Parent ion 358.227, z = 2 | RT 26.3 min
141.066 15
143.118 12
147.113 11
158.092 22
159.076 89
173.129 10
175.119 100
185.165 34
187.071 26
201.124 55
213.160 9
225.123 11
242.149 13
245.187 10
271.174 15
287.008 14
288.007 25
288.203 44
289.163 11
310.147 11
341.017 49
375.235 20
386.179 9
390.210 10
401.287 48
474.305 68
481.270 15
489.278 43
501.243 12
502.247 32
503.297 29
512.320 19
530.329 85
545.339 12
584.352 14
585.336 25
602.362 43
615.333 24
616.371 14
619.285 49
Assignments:
- y1-17, 158.092
- y1, 175.119
- a2, 185.165
- b2, 213.160
- int(GAI), 242.149
- y3, 375.235
- y5, 503.297
- y6-18, 584.352
- y6-17, 585.336
- y6, 602.362
Suggested sequence: LVGAISR (0.40) or LGLGSLR (0.20)
The evidence is split between these peptides.
Neutral mass: 714.439 Da

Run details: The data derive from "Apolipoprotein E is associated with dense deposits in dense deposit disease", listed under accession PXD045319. Species of origin: Homo sapiens. Protease used: trypsin.